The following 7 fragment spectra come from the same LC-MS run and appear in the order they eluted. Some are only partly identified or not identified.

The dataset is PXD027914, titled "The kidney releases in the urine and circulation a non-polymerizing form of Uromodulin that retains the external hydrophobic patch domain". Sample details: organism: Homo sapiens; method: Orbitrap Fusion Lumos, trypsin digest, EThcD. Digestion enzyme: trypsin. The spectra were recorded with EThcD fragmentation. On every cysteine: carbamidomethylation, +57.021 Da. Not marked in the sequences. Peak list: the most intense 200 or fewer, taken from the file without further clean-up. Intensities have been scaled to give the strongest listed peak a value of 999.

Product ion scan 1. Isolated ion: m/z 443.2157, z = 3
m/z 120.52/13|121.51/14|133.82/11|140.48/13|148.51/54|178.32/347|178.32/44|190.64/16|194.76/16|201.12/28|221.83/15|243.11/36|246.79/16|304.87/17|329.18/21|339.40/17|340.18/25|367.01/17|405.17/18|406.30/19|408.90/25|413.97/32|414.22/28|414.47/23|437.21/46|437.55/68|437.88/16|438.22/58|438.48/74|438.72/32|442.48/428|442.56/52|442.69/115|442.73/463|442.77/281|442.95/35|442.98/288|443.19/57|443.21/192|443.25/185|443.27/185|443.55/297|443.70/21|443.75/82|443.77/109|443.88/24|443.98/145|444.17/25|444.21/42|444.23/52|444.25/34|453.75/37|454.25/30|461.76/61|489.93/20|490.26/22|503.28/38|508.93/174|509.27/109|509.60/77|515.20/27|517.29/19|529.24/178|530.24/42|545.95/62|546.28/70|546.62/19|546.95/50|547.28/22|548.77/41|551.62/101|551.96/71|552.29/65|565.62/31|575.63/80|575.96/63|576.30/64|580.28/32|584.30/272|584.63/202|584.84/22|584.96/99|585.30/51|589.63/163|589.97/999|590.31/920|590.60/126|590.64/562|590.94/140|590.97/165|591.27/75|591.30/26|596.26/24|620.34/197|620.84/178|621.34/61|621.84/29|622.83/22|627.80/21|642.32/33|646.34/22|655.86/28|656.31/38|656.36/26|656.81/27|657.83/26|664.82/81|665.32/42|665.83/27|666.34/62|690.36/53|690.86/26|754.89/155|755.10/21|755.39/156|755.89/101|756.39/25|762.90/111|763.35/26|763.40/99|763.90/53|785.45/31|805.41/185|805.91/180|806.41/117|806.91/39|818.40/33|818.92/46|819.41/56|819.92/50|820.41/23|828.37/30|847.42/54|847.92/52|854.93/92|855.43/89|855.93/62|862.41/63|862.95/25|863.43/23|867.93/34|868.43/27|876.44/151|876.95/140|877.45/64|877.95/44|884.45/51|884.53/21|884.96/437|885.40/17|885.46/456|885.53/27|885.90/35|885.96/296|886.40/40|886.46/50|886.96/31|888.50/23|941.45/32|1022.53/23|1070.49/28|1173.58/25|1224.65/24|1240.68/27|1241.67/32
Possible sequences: unknown

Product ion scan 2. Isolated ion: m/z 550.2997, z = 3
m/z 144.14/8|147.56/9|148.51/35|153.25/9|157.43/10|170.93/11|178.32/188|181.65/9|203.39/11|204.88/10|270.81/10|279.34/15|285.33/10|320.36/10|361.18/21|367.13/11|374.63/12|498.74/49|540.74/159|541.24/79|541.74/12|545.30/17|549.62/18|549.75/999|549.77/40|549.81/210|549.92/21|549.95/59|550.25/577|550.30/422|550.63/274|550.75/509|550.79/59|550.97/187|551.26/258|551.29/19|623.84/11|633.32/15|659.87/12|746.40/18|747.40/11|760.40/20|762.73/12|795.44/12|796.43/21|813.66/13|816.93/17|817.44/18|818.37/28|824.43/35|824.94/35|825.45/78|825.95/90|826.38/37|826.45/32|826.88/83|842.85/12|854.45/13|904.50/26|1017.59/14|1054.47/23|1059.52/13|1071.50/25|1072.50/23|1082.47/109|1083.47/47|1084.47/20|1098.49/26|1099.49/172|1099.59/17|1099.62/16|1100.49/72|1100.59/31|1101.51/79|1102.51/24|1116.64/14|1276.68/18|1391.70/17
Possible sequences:
- VTDAHLHLLVCDKK | 0.70
Peak assignments:
precursor 3+ 550.30
precursor 3+ isotope 550.63
precursor 3+ 2nd isotope 550.97
z10 2+ 623.84
z5 633.32
z6 746.40
z6+H 747.40
c13 2+ 760.40
precursor 2+ 824.94
c8 904.50
c9 1017.59
b10 1099.62
c10 1116.64
c11 1276.68
c12 1391.70

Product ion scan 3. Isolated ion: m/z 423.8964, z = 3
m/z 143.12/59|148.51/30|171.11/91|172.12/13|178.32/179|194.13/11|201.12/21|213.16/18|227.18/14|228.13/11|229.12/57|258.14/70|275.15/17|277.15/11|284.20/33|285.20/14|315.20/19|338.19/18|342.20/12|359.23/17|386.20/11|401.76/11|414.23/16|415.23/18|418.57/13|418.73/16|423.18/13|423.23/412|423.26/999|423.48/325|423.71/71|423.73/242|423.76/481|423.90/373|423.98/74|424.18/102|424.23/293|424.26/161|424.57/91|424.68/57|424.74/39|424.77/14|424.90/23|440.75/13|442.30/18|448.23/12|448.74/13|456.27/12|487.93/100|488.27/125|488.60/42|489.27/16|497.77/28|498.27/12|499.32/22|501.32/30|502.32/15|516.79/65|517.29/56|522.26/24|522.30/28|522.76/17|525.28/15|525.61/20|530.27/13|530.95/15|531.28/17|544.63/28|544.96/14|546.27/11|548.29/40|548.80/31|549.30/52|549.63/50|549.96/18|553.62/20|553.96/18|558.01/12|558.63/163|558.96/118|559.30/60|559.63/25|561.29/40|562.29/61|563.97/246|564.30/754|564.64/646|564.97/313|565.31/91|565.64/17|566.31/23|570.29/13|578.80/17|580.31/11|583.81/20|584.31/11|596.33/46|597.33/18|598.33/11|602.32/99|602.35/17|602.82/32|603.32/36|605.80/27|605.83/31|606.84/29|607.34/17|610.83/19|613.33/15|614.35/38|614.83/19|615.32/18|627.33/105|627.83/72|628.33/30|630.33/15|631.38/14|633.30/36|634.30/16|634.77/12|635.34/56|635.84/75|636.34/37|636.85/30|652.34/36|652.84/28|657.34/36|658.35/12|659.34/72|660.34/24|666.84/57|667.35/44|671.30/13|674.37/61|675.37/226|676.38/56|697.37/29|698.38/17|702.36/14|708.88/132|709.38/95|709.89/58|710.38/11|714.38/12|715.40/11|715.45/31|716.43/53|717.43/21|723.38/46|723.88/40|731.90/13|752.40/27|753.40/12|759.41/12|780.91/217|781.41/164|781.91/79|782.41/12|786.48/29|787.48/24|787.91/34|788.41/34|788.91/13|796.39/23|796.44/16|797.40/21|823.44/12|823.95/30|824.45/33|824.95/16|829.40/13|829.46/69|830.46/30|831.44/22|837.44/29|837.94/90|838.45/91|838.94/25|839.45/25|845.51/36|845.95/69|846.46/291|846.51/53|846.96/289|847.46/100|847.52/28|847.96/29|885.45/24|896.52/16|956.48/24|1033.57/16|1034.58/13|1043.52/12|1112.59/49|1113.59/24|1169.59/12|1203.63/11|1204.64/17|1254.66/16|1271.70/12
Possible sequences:
- LPSALDNRPMR | 0.75
Peak assignments:
c3 315.20
y10 3+ 386.20
precursor 3+ 423.90
precursor 3+ isotope 424.23
precursor 3+ 2nd isotope 424.57
c5 499.32
z9 2+ 522.26
z9 2+ isotope 522.76
y9 2+ 530.27
y10 2+ 578.80
precursor 2+ 635.34
precursor 2+ isotope 635.84
precursor 2+ 2nd isotope 636.34
precursor 2+ 3rd isotope 636.85
z5 657.34
z5+H 658.35
z7 885.45
z8 956.48
z9 1043.52
c10 1112.59
c10 isotope 1113.59

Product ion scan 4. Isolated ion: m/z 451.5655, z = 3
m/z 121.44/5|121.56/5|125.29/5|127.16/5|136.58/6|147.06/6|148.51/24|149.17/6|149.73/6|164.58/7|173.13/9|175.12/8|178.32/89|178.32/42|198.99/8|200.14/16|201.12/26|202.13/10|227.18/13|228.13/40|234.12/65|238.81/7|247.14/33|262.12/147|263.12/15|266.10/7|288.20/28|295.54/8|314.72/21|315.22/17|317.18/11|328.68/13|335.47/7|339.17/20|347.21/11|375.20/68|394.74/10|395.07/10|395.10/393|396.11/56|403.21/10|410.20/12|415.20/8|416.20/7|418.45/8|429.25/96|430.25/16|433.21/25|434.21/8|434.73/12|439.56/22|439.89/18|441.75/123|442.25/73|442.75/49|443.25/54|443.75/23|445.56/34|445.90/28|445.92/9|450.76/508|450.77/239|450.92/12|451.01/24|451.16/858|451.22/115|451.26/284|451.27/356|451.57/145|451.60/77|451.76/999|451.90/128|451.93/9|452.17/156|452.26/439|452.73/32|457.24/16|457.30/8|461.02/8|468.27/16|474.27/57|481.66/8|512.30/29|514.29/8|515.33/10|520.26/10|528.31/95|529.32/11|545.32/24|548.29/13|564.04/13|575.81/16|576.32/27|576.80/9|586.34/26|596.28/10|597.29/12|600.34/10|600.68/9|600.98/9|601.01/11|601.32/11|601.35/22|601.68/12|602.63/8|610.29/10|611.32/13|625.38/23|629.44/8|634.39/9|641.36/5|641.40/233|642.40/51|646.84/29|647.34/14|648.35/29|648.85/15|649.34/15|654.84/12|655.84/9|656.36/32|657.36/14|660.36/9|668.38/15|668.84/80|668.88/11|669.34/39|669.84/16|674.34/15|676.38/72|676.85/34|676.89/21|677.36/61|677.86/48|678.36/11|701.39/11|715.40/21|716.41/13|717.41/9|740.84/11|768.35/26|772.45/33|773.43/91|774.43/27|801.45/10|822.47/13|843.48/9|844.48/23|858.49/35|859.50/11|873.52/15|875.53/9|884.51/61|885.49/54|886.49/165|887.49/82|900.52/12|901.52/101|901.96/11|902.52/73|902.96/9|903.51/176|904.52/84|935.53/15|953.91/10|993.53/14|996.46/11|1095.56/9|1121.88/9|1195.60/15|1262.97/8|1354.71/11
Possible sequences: no reliable match

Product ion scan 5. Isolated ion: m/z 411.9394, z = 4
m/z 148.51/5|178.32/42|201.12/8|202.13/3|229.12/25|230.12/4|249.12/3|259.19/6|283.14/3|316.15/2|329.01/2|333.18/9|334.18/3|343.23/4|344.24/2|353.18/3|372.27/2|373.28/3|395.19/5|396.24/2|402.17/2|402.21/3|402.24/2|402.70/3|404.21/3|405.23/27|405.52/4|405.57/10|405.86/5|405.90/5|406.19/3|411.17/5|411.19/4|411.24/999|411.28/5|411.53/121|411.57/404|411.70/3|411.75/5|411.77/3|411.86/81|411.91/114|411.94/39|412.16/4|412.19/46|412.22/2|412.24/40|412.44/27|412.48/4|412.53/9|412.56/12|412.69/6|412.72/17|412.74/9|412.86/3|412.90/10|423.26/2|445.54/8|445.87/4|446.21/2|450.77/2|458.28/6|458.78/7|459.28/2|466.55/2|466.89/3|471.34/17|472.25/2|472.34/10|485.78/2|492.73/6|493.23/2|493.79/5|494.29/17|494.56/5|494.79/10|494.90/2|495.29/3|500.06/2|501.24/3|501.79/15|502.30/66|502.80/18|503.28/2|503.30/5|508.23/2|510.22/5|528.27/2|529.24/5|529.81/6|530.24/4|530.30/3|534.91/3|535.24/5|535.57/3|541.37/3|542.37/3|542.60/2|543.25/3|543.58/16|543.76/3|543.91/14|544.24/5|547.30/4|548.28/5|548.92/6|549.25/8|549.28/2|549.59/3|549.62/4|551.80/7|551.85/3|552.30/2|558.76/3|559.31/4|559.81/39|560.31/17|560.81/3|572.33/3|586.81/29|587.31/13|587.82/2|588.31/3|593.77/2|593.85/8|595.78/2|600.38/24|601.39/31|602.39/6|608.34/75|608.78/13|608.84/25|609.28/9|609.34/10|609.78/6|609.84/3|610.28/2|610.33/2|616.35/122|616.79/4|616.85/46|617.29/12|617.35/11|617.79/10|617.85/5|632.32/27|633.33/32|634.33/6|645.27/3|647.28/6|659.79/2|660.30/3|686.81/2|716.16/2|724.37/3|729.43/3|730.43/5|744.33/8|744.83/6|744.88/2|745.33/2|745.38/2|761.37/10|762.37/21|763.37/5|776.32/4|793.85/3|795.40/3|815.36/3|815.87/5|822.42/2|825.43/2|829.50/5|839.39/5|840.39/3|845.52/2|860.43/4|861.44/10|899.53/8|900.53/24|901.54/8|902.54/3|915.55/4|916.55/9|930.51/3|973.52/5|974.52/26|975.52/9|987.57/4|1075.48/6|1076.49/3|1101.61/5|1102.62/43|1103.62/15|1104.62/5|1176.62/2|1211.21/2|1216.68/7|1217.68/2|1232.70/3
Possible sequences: unknown

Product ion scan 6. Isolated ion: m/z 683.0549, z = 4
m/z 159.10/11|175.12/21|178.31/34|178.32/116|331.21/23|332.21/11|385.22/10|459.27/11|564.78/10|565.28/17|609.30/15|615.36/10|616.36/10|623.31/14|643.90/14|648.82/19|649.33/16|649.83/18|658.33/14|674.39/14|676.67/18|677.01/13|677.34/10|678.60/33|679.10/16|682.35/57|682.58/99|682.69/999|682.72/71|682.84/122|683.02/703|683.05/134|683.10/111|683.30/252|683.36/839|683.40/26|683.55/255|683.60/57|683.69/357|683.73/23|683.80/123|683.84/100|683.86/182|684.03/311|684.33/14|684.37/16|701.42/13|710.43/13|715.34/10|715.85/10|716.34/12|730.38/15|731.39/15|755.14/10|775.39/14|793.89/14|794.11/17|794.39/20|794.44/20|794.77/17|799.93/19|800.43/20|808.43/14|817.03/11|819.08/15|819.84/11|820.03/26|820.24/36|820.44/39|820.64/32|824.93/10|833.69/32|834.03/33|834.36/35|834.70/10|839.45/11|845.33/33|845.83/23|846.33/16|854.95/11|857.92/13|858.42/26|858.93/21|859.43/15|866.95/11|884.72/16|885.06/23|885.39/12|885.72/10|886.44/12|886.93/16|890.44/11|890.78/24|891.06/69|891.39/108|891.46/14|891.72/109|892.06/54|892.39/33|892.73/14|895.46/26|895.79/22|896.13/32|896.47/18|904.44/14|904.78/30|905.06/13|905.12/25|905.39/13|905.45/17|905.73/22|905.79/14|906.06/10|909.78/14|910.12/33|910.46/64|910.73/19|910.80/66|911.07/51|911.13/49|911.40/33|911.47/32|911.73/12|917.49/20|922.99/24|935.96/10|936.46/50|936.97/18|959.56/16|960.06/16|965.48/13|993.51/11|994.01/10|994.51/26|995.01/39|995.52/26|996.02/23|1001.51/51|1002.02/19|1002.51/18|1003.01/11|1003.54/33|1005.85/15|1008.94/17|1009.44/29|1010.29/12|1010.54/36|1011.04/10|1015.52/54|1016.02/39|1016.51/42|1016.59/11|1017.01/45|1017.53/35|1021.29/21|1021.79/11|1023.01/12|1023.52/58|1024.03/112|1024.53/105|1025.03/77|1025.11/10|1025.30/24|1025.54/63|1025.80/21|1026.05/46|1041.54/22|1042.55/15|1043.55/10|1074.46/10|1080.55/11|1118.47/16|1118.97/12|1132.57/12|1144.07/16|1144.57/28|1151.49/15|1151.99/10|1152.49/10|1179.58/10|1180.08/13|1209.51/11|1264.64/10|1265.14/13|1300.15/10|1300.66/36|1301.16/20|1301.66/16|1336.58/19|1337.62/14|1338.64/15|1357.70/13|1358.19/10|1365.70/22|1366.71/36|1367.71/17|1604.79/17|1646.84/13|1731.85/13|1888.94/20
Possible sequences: unassigned

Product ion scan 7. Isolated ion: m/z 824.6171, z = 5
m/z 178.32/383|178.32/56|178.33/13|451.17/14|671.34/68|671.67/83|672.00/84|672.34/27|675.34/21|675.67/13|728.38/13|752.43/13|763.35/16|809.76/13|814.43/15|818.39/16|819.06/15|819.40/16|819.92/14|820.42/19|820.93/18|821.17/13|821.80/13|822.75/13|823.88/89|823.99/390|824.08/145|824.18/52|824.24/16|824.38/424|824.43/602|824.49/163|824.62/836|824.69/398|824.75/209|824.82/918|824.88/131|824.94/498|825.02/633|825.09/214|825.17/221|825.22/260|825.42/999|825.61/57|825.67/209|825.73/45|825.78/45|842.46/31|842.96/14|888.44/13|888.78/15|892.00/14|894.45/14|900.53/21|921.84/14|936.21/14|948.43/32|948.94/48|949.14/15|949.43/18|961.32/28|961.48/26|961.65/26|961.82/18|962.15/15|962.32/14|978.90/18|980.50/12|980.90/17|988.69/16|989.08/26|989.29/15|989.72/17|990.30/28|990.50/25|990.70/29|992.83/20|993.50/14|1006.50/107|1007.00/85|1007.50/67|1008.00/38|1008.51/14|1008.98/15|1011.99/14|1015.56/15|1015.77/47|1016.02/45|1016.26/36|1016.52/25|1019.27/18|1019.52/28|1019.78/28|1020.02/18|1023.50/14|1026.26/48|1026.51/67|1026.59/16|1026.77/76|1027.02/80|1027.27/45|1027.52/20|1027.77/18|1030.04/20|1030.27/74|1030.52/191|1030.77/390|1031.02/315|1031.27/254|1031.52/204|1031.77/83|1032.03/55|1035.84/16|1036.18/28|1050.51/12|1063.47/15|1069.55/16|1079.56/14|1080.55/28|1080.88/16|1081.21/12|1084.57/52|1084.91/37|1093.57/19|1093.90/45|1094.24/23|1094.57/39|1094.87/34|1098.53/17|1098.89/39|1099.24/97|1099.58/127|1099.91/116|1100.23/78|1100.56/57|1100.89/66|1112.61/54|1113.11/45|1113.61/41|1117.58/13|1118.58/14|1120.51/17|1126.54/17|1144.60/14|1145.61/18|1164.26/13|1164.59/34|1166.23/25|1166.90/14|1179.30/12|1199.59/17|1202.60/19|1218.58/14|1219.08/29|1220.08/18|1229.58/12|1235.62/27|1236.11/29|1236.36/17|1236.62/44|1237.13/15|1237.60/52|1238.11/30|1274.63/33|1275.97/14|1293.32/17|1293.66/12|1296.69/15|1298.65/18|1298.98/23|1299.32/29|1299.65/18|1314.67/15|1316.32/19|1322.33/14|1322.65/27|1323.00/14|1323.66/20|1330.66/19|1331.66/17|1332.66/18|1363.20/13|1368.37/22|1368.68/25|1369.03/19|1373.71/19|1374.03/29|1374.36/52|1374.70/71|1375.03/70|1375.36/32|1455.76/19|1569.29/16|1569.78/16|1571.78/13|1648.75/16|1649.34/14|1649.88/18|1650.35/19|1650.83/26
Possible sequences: unknown